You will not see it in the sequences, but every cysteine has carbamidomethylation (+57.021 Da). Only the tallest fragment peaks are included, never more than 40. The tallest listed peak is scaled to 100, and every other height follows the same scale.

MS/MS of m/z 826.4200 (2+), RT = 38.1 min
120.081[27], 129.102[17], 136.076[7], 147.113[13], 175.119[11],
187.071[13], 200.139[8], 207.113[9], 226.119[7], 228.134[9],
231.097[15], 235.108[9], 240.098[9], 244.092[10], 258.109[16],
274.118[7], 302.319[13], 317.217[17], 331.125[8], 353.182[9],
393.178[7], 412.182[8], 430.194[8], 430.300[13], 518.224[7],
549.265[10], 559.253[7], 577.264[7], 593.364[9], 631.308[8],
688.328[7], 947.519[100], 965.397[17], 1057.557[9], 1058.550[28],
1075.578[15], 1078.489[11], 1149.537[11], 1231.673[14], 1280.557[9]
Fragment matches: 147.11 (y1), 317.22 (y3), 430.30 (y4), 593.36 (y5), 947.52 (y8), 1075.58 (y9), 1231.67 (y11), 235.11 (b2), 577.26 (b6), 129.10 (y1-H2O), 1057.56 (y9-H2O), 1058.55 (y9-NH3), 274.12 (b3-H2O), 559.25 (b6-H2O), 207.11 (a2), 549.27 (a6), 187.07 (int(GE)), 200.14 (int(VQ-CO)), 226.12 (int(QP)), 228.13 (int(VQ)), 240.10 (int(QE-H2O)), 244.09 (int(GEG)), 258.11 (int(QE)), 331.13 (int(SGEG)), 518.22 (int(PQEY)), 631.31 (int(PQEYI)), 688.33 (int(PQEYIG)), 120.08 (F immonium), 136.08 (Y immonium)
Candidate: FSGEGVQPQEYIGIK
Confidence in the match: high, 99%
Calculated mass: 1650.8253 Da
Precursor error: +0.1 ppm
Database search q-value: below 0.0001
Observed mass: 1650.825 Da
Order not fixed by the main ion series: F1-S2, G3-E4, G5-V6, P8-E10, G13-I14

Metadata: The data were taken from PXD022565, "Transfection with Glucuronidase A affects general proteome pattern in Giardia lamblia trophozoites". Sample organism: Giardia duodenalis assemblage B. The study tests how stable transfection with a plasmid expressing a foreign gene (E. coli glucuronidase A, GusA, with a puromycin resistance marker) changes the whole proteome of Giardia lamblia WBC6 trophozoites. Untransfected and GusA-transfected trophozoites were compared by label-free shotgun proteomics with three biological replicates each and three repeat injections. The sample: strain: WBC6; material: trophozoites; genotype: wild type (untransfected); medium: modified TYI-S-33. Proteins were proteolysed with trypsin. Fragmentation: HCD; instrument: Q Exactive HF.